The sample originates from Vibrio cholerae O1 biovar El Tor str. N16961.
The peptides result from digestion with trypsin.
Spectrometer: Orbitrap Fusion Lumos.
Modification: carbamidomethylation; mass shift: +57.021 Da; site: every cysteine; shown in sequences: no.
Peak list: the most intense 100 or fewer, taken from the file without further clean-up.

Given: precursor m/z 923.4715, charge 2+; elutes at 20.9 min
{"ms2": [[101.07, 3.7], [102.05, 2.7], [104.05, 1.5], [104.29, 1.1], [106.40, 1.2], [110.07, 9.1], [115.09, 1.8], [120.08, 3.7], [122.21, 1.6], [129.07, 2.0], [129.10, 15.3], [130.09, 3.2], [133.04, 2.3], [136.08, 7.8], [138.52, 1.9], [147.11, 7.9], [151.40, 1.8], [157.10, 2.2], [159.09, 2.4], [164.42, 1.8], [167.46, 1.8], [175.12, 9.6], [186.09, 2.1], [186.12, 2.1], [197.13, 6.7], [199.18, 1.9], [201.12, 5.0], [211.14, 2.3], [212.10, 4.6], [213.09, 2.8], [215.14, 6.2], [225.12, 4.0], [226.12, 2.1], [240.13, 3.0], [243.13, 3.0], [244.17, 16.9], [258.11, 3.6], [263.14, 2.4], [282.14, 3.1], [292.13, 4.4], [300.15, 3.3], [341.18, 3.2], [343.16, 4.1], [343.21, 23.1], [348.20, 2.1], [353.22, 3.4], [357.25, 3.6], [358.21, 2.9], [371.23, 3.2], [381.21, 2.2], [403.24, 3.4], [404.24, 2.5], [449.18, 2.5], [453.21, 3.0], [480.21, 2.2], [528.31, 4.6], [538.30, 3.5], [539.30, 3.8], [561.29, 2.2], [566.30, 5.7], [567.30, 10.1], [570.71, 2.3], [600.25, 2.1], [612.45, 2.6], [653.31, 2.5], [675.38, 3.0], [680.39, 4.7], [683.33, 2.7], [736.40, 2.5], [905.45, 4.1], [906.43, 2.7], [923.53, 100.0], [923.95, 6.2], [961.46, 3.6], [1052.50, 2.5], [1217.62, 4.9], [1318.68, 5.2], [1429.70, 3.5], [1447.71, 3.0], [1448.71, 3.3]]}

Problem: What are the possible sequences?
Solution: {"EIGVETGGSNVQFGINPK": "99%"}

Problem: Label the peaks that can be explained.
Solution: y1 (147.11); y2 (244.17); y3 (358.21); y5 (528.31); y6 (675.38); y12 (1217.62); y13 (1318.68); y14 (1447.71); b2 (243.13); b3 (300.15); y1-H2O (129.10); y1-NH3 (130.09); y3-NH3 (341.18); y14-H2O (1429.70); b2-H2O (225.12); b3-H2O (282.14); b4-H2O (381.21); a1 (102.05); a2 (215.14); immonium Q (101.07); immonium F (120.08); y14 iso1 (1448.71)